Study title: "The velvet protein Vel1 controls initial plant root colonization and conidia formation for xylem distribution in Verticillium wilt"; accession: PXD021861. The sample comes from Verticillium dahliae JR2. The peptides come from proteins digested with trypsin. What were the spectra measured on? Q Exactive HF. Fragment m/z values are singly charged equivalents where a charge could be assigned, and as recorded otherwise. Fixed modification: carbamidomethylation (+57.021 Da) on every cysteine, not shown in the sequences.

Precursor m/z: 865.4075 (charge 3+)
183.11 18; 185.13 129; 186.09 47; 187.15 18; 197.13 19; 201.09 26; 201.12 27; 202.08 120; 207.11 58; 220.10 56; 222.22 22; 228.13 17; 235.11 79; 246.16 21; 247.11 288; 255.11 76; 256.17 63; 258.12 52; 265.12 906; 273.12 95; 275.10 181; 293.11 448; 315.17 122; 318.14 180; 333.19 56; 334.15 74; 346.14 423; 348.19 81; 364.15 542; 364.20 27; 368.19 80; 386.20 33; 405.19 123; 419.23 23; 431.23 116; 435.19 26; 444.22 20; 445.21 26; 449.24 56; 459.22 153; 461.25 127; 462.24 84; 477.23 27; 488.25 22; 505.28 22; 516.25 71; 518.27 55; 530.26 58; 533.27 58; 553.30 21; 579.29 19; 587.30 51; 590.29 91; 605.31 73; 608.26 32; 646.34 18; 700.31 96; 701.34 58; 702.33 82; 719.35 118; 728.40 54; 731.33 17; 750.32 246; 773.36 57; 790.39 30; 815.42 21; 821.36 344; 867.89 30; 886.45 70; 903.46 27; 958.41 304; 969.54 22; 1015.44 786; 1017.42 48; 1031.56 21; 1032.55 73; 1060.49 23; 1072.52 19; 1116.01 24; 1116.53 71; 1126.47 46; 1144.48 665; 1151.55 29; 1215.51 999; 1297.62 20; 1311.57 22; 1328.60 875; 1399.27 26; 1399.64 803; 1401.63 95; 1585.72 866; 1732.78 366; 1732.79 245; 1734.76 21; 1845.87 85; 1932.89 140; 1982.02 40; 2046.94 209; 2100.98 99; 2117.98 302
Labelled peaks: y2+ +AR (246.16); y3+ +S (333.19); y4+ +Q (461.25); y5+ +E (590.29); y6+ +C (750.32); y7+ +A (821.36); y8+ +H (958.41); y9+ +G (1015.44); y10+ +E (1144.48); y11+ +A (1215.51); y11++ (608.26); y12+ +L (1328.60); y13+ +A (1399.64); y14+ +W (1585.72); y15+ +F (1732.79); y16+ +L (1845.87); y17+ +S (1932.89); y18+ +N (2046.94); y19+ +A (2117.98); y21++ +AL (1151.55); b2+ +EY (293.11); b3+ +A (364.15); b4+ +L (477.23); y4-NH3+ (444.22); y10-H2O+ (1126.47); y12-NH3+ (1311.57); b2-H2O+ (275.10); b3-H2O+ (346.14); b4-H2O+ (459.22); b5-H2O+ (530.26); a2+ (265.12); a4+ (449.24); int. SL-H2O (183.11); int. AL (185.13); int. AN (186.09); int. AE (201.09); int. SL (201.12); int. NS (202.08); int. YA-CO (207.11); int. YA (235.11); int. ANS-H2O (255.11); int. ALA (256.17); int. WA (258.12); int. ANS (273.12); int. NSL (315.17); int. FW (334.15); int. YAL (348.19); int. LANS (386.20); int. FWA (405.19); int. YALA (419.23); int. NSLF (462.24); int. LFWA (518.27)
Candidate peptides: {"EYALANSLFWALAEGHACEQSAR": "99%"}
Mods: only the fixed ones; Calculated monoisotopic mass: 2593.2020 Da; Mass error: -0.5 ppm; Organism: Verticillium dahliae; Precursor neutral mass: 2593.201 Da; Stretches of unproven order: E1-Y2, A22-R23